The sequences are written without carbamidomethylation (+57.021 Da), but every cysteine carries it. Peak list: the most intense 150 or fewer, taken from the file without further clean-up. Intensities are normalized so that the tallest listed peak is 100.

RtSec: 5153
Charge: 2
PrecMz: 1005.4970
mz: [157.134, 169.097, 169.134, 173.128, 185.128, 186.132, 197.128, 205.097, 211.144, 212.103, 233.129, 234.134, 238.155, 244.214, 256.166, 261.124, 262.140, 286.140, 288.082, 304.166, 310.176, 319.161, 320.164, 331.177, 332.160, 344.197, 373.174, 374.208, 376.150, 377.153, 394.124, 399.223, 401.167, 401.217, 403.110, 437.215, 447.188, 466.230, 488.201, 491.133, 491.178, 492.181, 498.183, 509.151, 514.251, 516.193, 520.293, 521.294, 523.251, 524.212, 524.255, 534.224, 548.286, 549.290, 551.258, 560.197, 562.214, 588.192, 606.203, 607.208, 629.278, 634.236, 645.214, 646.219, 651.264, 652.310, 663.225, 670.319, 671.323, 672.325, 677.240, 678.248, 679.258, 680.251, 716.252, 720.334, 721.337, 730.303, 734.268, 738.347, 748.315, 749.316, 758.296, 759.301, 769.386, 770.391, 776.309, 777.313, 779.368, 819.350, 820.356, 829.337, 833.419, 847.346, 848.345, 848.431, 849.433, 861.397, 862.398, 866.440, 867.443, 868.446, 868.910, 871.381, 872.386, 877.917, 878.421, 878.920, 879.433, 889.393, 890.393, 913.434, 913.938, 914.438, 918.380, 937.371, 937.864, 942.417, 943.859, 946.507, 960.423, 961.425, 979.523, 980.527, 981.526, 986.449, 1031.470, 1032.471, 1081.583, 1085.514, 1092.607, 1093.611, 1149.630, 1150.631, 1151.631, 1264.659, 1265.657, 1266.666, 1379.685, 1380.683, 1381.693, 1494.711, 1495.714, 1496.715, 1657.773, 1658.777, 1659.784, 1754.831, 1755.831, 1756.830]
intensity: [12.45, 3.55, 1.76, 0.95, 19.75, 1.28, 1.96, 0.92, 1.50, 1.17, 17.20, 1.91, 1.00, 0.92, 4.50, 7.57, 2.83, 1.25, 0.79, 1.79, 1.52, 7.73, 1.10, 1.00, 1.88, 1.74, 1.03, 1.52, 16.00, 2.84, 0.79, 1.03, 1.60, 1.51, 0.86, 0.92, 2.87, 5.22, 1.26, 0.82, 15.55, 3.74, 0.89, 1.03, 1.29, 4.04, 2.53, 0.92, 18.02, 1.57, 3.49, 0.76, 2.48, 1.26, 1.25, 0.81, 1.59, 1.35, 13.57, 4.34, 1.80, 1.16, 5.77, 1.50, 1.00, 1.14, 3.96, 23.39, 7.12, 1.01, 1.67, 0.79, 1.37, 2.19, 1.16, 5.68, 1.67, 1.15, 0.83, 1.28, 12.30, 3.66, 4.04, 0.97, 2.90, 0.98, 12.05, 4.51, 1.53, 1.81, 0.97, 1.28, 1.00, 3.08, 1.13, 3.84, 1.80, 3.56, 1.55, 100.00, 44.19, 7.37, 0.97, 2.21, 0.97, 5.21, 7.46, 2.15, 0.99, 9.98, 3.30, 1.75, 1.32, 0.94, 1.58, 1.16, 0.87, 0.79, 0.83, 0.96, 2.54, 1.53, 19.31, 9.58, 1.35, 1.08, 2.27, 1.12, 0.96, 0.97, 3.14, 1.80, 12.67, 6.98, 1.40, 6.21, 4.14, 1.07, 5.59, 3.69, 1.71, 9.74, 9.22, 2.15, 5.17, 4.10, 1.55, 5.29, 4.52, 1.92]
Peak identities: y_2 at 262.140; y_3 at 319.161; y_4 at 466.230; y_5 at 523.251; y_6 at 670.319; y_7 at 769.386; y_8 at 866.440; y_9 at 979.523; y_10 at 1092.607; y_11 at 1149.630; y_12 at 1264.659; y_13 at 1379.685; y_14 at 1494.711; y_15 at 1657.773; y_16 at 1754.831; y_16^2 at 877.917; y_17^2 at 913.434; b_2 at 185.128; b_3 at 256.166; b_9 at 918.380; b_10 at 1031.470; y_6-H2O at 652.310; y_8-H2O at 848.431; y_16-H2O^2 at 868.910; b_3-H2O at 238.155; a_2 at 157.134; a_9 at 890.393; int. AP at 169.097; int. PV-CO at 169.134; int. PV at 197.128; int. FG at 205.097; int. IP at 211.144; int. PY-CO at 233.129; int. PY at 261.124; int. DGL at 286.140; int. DDG at 288.082; int. VFG at 304.166; int. APY at 332.160; int. PVF at 344.197; int. PYD at 376.150; int. YDD at 394.124; int. DGLI at 399.223; int. DDGL at 401.167; int. PVFG at 401.217; int. DDDG at 403.110; int. APYD at 447.188; int. PYDD at 491.178; int. YDDD at 509.151; int. PVFGF at 548.286; int. PYDDD at 606.203; int. PYDDDG at 663.225; b_2 isotope at 186.132; int. PY-CO isotope at 234.134; y_3 isotope at 320.164; int. PYD isotope at 377.153; int. PYDD isotope at 492.181; y_5 isotope at 524.255; int. PVFGF isotope at 549.290; int. PYDDD isotope at 607.208; y_6 isotope at 671.323; y_6 2nd isotope at 672.325; y_7 isotope at 770.391; y_8-H2O isotope at 849.433; y_8 isotope at 867.443; y_8 2nd isotope at 868.446; y_16^2 isotope at 878.421; y_16^2 2nd isotope at 878.920; y_17^2 isotope at 913.938; y_17^2 2nd isotope at 914.438; y_9 isotope at 980.527; y_9 2nd isotope at 981.526; b_10 isotope at 1032.471; y_10 isotope at 1093.611; y_11 isotope at 1150.631; y_11 2nd isotope at 1151.631; y_12 isotope at 1265.657; y_12 2nd isotope at 1266.666; y_13 isotope at 1380.683; y_13 2nd isotope at 1381.693; y_14 isotope at 1495.714; y_14 2nd isotope at 1496.715; y_15 isotope at 1658.777; y_15 2nd isotope at 1659.784; y_16 isotope at 1755.831; y_16 2nd isotope at 1756.830
Best match: ALAPYDDDGLIPVFGFGDK
Probability correct: 99%
PTMs: none | Calculated monoisotopic mass: 2008.9782 Da | Error: +0.6 ppm | Intensity explained: 80% | Backbone bonds with an ion: 16 of 18 | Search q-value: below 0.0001 | Protein: Copine, putative (EHI_163260, C4MBJ7) | Order taken from the database: A1-L2, D18-K19

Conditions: Sample species: Entamoeba histolytica HM-1:IMSS. Sample conditions: strain: HM-1:IMSS; material: trophozoites; genotype: HA-EhRacM overexpression; treatment: DSP crosslinking; medium: BIS medium; extract: anti-HA co-immunoprecipitation eluate. The protease used was trypsin. The spectra were recorded on Orbitrap Fusion Lumos.